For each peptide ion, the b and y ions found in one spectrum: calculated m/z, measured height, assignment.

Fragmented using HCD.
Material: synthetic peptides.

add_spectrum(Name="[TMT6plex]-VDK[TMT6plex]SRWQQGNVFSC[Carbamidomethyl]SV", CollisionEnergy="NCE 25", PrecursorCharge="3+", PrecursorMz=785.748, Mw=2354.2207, mz=[118.086, 205.118, 365.149, 444.266, 452.181, 522.832, 599.249, 679.901, 743.930, 772.441, 829.462, 878.997, 952.531, 956.488, 996.047, 1076.062, 1119.578], h=[7, 48, 44, 15, 26, 7, 15, 11, 15, 7, 37, 78, 100, 11, 52, 26, 11], annotation=["y1", "y2", "y3", "b2", "y4", "b5^2+", "y5", "b7^2+", "b8^2+", "b9^2+", "b10^2+", "b11^2+", "b12^2+", "y14^2+", "b13^2+", "b14^2+", "b15^2+"])

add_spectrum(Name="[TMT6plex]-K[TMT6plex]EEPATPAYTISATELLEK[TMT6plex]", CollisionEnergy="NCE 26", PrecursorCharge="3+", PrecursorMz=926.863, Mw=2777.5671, mz=[358.739, 376.276, 423.260, 471.787, 505.318, 507.305, 557.829, 587.428, 606.355, 618.402, 641.874, 716.471, 723.406, 731.486, 773.930, 830.472, 845.513, 860.529, 873.988, 909.506, 919.011, 942.566, 960.030, 961.577, 1013.603, 1024.551, 1032.614, 1081.093, 1114.651, 1119.646, 1232.730, 1282.741, 1333.778, 1445.804, 1496.841, 1546.852, 1664.931], h=[6, 68, 22, 10, 47, 28, 71, 6, 9, 53, 100, 6, 60, 41, 68, 21, 30, 32, 21, 8, 7, 4, 9, 52, 17, 9, 34, 3, 52, 85, 19, 18, 20, 10, 6, 6, 7], annotation=["b2^2+", "y1", "b3^2+", "b4^2+", "y2", "b5^2+", "b6^2+", "b1", "b7^2+", "y3", "b8^2+", "b2", "b9^2+", "y4", "b10^2+", "b11^2+", "b3", "y5", "b12^2+", "b13^2+", "y15^2+", "b4", "b14^2+", "y6", "b5", "b15^2+", "y7", "b16^2+", "b6", "y8", "y9", "b8", "y10", "b9", "y11", "b10", "y13"])

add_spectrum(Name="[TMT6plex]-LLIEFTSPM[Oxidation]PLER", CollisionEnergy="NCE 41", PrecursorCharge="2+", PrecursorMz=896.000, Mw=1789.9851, mz=[175.119, 304.162, 343.254, 417.246, 423.213, 456.338, 514.298, 569.422, 698.465, 845.533, 946.581, 1033.613], h=[48, 4, 100, 1, 2, 80, 26, 35, 51, 17, 12, 9], annotation=["y1", "y2", "b1", "y3", "y7^2+", "b2", "y4", "b3", "b4", "b5", "b6", "b7"])

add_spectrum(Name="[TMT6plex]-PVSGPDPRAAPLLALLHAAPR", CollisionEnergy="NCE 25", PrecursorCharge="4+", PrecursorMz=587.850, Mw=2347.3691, mz=[276.156, 332.698, 343.209, 414.246, 522.991, 551.305, 664.389, 694.398, 750.940, 782.425, 786.459, 843.001, 899.543], h=[4, 1, 1, 3, 100, 5, 2, 2, 1, 46, 4, 3, 2], annotation=["y5^2+", "y6^2+", "y3", "y4", "y15^3+", "y5", "y6", "b12^2+", "b13^2+", "b6", "b14^2+", "b15^2+", "b16^2+"])

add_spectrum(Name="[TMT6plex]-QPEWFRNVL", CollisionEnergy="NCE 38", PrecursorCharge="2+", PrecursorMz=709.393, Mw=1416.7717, mz=[132.102, 231.170, 358.229, 455.282, 501.314, 530.782, 537.290, 584.324, 594.312, 643.846, 648.383, 770.403, 834.462, 917.472, 963.505, 1060.557], h=[2, 5, 100, 1, 4, 1, 23, 30, 15, 6, 5, 24, 19, 9, 4, 82], annotation=["y1", "y2", "b1", "b2", "y4", "y8^2+", "b6^2+", "b3", "b7^2+", "b8^2+", "y5", "b4", "y6", "b5", "y7", "y8"])

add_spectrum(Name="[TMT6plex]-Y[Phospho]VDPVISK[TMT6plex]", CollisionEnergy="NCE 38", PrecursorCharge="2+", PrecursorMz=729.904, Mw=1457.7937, mz=[376.276, 463.308, 473.200, 572.268, 576.392, 675.460, 687.295, 772.513, 784.348, 883.416, 887.540, 986.608, 996.500], h=[35, 47, 38, 12, 24, 3, 100, 59, 2, 7, 5, 3, 3], annotation=["y1", "y2", "b1", "b2", "y3", "y4", "b3", "y5", "b4", "b5", "y6", "y7", "b6"])

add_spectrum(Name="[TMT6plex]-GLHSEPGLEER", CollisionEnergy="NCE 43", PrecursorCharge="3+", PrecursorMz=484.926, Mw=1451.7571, mz=[175.119, 269.171, 287.192, 304.162, 312.687, 350.685, 377.208, 400.276, 433.204, 537.335, 546.288, 603.310, 624.367, 700.362, 753.409, 916.437], h=[25, 47, 36, 24, 19, 5, 4, 100, 5, 12, 4, 20, 3, 27, 1, 2], annotation=["y1", "b3^2+", "b1", "y2", "b4^2+", "y6^2+", "b5^2+", "b2", "y3", "b3", "y4", "y5", "b4", "y6", "b5", "y8"])

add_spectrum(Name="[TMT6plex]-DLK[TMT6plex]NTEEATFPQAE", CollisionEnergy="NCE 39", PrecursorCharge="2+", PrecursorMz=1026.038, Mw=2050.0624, mz=[148.060, 219.098, 345.197, 347.156, 444.209, 458.281, 591.277, 644.861, 680.380, 730.904, 804.438, 815.539, 929.582, 1030.630, 1159.672, 1288.715, 1359.752, 1460.800], h=[21, 5, 62, 10, 44, 15, 3, 100, 51, 23, 4, 13, 11, 4, 10, 17, 7, 4], annotation=["y1", "y2", "b1", "y3", "y4", "b2", "y5", "b7^2+", "b8^2+", "b9^2+", "b10^2+", "b3", "b4", "b5", "b6", "b7", "b8", "b9"])

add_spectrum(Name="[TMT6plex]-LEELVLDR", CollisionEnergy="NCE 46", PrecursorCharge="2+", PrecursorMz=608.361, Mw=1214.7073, mz=[175.119, 290.146, 343.254, 403.230, 472.297, 502.298, 601.339, 615.382, 714.424, 744.425, 813.492, 873.468], h=[100, 7, 17, 7, 30, 6, 83, 11, 46, 9, 9, 5], annotation=["y1", "y2", "b1", "y3", "b2", "y4", "b3", "y5", "b4", "y6", "b5", "y7"])

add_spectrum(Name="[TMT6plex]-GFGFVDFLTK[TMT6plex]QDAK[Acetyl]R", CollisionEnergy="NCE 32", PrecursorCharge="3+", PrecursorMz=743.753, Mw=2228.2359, mz=[175.119, 287.192, 345.224, 416.262, 434.260, 491.282, 508.806, 531.289, 559.330, 615.872, 638.350, 659.347, 689.406, 737.418, 746.920, 852.445, 898.499, 907.498, 999.514, 1016.605, 1028.069, 1112.598], h=[81, 14, 5, 100, 8, 9, 16, 9, 6, 6, 26, 11, 73, 11, 4, 89, 5, 25, 11, 12, 10, 8], annotation=["y1", "b1", "y2", "y3", "b2", "b3", "y6^2+", "y4", "y7^2+", "y8^2+", "b4", "y5", "y9^2+", "b5", "y10^2+", "b6", "y13^2+", "b12^2+", "b7", "y6", "b14^2+", "b8"])

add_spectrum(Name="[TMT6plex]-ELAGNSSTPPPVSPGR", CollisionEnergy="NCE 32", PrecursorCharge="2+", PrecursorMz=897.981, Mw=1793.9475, mz=[175.119, 232.140, 329.193, 359.213, 403.730, 416.225, 472.297, 543.334, 600.355, 612.346, 709.399, 714.398, 801.430, 806.452, 888.462, 907.500, 989.510, 994.532, 1081.564, 1086.563, 1183.616, 1195.607, 1252.628, 1323.665, 1379.737, 1436.749, 1466.769], h=[11, 1, 28, 58, 2, 21, 42, 40, 14, 14, 19, 19, 15, 100, 25, 12, 72, 13, 15, 3, 1, 8, 29, 26, 5, 20, 6], annotation=["y1", "y2", "y3", "b1", "y8^2+", "y4", "b2", "b3", "b4", "y6", "y7", "b5", "b6", "y8", "b7", "y9", "b8", "y10", "y11", "b9", "b10", "y12", "y13", "y14", "b12", "y15", "b13"])

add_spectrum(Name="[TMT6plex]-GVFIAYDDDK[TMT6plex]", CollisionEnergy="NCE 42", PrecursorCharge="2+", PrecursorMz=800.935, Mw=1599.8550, mz=[287.192, 376.276, 386.260, 491.303, 533.328, 606.330, 646.413, 717.450, 721.357, 880.513, 884.420, 955.457, 995.540, 1068.541, 1110.567, 1215.609, 1225.594], h=[80, 89, 100, 33, 97, 20, 36, 22, 9, 4, 9, 12, 6, 3, 4, 3, 3], annotation=["b1", "y1", "b2", "y2", "b3", "y3", "b4", "b5", "y4", "b6", "y5", "y6", "b7", "y7", "b8", "y8", "b9"])